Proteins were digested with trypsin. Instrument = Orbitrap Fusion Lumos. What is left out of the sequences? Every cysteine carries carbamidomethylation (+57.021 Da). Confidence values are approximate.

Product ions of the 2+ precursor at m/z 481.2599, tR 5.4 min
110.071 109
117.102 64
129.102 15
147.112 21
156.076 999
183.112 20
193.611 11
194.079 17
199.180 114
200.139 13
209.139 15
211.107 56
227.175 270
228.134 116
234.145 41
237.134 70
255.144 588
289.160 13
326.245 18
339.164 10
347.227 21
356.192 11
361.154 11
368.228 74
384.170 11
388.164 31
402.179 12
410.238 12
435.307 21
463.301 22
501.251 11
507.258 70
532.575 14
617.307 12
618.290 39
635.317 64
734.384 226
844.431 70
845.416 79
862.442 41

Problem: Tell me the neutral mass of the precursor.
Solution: Result 960.505 Da; calc: (m/z − 1.00728) × 2.

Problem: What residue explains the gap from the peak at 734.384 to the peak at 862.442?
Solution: The step is 128.058; glutamine (Q) has residue mass 128.059 and matches it.

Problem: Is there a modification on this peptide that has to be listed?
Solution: No reportable modification.

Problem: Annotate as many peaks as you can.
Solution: {"147.112": "y1 +K", "234.145": "y2 +S", "347.227": "y3 +L", "507.258": "y4 +C", "635.317": "y5 +Q", "734.384": "y6 +V", "862.442": "y7 +Q", "228.134": "b2 +VQ", "129.102": "y1-H2O", "617.307": "y5-H2O", "618.290": "y5-NH3", "844.431": "y7-H2O", "845.416": "y7-NH3", "211.107": "b2-NH3", "200.139": "a2", "356.192": "int. QVQ", "361.154": "int. CLS", "388.164": "int. VQC", "402.179": "int. QCL", "501.251": "int. VQCL"}

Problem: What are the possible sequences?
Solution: VQVQCLSK
Confidence: 99%

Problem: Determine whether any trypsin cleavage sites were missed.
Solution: None.

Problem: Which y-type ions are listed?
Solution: y1, y2, y3, y4, y5, y6 and y7.